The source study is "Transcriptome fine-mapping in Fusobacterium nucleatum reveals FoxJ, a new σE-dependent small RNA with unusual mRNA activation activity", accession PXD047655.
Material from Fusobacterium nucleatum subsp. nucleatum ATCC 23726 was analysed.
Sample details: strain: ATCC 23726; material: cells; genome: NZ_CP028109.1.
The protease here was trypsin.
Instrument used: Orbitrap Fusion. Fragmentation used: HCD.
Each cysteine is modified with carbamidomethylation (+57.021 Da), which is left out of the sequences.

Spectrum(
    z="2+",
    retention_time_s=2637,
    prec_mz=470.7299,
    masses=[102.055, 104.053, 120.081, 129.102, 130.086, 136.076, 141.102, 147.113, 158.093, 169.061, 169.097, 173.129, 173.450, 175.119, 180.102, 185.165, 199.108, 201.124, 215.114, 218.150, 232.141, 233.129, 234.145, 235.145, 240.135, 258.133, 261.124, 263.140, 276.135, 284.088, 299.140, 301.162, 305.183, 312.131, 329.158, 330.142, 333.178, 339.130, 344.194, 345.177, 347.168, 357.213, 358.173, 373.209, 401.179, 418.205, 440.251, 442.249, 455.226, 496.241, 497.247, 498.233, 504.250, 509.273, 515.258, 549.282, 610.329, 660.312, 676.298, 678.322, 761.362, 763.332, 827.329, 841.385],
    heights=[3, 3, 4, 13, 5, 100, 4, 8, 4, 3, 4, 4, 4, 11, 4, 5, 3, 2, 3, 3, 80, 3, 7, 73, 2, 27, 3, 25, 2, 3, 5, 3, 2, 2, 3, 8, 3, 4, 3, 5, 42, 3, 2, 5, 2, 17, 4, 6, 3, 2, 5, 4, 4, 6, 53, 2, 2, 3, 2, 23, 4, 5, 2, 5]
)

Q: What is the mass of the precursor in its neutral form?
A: 939.445 Da = 2 × (m/z − 1.00728).

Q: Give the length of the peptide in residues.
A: Peptide length = 8 residues.

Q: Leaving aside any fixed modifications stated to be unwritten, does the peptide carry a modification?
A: Yes, as follows: deamidation on N6.

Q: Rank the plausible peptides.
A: VYYPAN[+0.9840]GR (almost certain, 99%)

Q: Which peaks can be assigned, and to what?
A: 136.08 = immonium Y, 232.14 = y2, 235.15 = a2, 515.26 = y5, 347.17 = y3, 258.13 = y5²⁺, 263.14 = b2, 678.32 = y6, 418.21 = y4, 175.12 = y1, 330.14 = y3-NH3, 841.39 = y7, 169.10 = internal-PA, 498.23 = y5-NH3, 141.10 = internal-PA-CO, 158.09 = y1-NH3, 233.13 = internal-YP-CO, 215.11 = y2-NH3, 329.16 = y3-H2O, 261.12 = internal-YP, 401.18 = y4-NH3

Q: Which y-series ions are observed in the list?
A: y1, y2, y3, y4, y5, y6 and y7.

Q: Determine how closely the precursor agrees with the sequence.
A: That is an error of +0.2 ppm, since the calculated m/z is 470.7298.